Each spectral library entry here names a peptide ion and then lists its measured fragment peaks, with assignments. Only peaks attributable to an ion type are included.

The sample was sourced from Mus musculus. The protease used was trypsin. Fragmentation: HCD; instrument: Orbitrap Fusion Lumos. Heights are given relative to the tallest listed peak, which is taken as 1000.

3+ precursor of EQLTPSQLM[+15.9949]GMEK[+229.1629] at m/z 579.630
167.081;40 int PS-H2O
185.092;43 int PS
187.144;45 int LT-CO
197.128;48 int LT-H2O
205.064;41 int M[+15.9949]G
215.139;92 int LT
216.098;50 int SQ
230.170;200 cleaved tag
240.098;279 b2-H2O
241.082;45 b2-NH3
258.109;174 b2
286.140;36 int TPS
295.140;160 int PSQ-H2O
313.151;204 int PSQ
353.182;132 b3-H2O
371.193;70 b3
376.276;462 y1
426.235;91 int PSQL
454.230;174 b4-H2O
472.241;76 b4
487.308;88 y2-H2O
505.319;672 y2
601.327;69 y9-CH4SO^2
633.325;47 y9^2
636.359;190 y3
675.370;45 y4-H2O
693.380;1000 y4
766.373;52 b7-H2O
776.417;428 y5-CH4SO
784.384;55 b7
840.415;165 y5
889.501;185 y6-CH4SO
953.499;64 y6
1104.593;46 y8-CH4SO
Assignment confidence: 99%

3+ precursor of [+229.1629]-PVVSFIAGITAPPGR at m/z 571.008
120.081;271 immonium F
175.119;69 y1
213.626;65 y4^2
230.170;193 cleaved tag
254.150;64 int GIT-H2O
270.145;56 int TAP
272.160;42 int GIT
312.166;80 y3-NH3
329.193;100 y3
398.297;37 a2
408.236;38 y4-H2O
409.219;250 y4-NH3
426.246;718 y4
426.291;174 b2
497.283;340 y5
525.360;214 b3
594.381;369 b4-H2O
598.331;673 y6
612.392;560 b4
711.415;82 y7
731.465;196 a5
741.450;280 b5-H2O
759.460;1000 b5
768.436;379 y8
839.473;286 y9
844.549;60 a6
872.544;357 b6
943.581;244 b7
1000.602;516 b8
Assignment confidence: 99%